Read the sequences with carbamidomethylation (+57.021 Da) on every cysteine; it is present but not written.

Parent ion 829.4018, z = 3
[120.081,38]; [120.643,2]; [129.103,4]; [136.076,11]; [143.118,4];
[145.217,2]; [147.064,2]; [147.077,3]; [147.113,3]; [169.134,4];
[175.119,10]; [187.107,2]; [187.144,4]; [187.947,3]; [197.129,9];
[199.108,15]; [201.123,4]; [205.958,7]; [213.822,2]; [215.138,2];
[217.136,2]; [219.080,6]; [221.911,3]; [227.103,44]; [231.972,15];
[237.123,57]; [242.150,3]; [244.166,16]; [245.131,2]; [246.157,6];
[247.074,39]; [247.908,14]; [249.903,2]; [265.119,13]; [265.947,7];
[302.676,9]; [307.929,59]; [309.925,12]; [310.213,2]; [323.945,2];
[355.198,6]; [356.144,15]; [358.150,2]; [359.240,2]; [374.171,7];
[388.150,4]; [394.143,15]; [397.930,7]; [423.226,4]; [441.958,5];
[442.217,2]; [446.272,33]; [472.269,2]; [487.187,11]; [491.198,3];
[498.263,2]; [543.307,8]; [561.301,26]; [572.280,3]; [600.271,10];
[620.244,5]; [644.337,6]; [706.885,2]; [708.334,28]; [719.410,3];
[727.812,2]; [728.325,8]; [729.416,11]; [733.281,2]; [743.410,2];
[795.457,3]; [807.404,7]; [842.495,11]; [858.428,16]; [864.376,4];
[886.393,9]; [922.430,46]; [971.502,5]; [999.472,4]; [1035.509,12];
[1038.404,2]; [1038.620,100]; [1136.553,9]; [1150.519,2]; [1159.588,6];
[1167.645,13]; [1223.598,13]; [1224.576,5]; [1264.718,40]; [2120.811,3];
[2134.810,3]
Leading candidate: TYPEEMIQTGISTIDVM(ox)N(deam)SIAR
Probability: 99%
Precursor error: +4.8 ppm; Cleavages seen: 14 of 21; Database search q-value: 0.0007; Residues the ladder does not order: T1-Y2, P3-I7, Q8-G10
Identified fragments:
175.119  y1
246.157  y2
359.240  y3
446.272  y4
561.301  y5
708.334  y6
807.404  y7
922.430  y8
1035.509  y9
1136.553  y10
1223.598  y11
265.119  b2
864.376  b7
1150.519  b10
644.337  y6-CH4SO
743.410  y7-CH4SO
858.428  y8-CH4SO
1159.588  y11-CH4SO
733.281  b6-H2O
237.123  a2
356.144  internal PEE
487.187  internal PEEM
600.271  internal PEEMI
728.325  internal PEEMIQ
136.076  immonium Y

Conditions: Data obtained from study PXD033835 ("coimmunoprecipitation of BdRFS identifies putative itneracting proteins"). The analysed material came from Brachypodium distachyon. Experimental condition: material: leaf; health: healthy; extract: co-immunoprecipitation eluate, in-gel trypsin digest. Peptides were generated by digestion with trypsin. What were the spectra measured on? Q Exactive HF. These are deconvoluted peaks, so an ion of higher charge, the precursor included, can appear at its 1+ m/z.